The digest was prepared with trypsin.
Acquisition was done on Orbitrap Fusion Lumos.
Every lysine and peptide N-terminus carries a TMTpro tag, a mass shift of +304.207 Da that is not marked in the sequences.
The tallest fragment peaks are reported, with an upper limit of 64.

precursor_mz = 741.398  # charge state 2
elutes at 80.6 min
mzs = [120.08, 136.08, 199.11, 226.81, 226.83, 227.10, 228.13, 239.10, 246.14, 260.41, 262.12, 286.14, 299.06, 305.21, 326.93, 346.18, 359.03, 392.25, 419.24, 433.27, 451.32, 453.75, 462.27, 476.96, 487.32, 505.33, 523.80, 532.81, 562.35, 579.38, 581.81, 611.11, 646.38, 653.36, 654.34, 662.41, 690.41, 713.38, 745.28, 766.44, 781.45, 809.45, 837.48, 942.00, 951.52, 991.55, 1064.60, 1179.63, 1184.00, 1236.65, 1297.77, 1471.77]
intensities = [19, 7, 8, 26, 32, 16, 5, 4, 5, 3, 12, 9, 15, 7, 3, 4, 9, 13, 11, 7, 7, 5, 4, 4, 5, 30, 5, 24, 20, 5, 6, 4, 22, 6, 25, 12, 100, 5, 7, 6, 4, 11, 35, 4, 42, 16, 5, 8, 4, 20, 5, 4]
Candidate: SLGQFNLDGIN, probability 0.99
PTMs: only the fixed ones | Molecular formula: C59[13C]7H105N15[15N]2O21 | Neutral mass: 1480.781 Da | Peptide ends: one end was not made by the enzyme
Fragment ions:
120.08	imm. F
228.13	y2-H2O+
246.14	y2+
262.12	int(FN)
286.14	y3-NH3+
305.21	whole tag
392.25	b1+
487.32	b2-H2O+
505.33	b2+
562.35	b3+
662.41	a4+
690.41	b4+
837.48	b5+
951.52	b6+
1064.60	b7+
1179.63	b8+
1236.65	b9+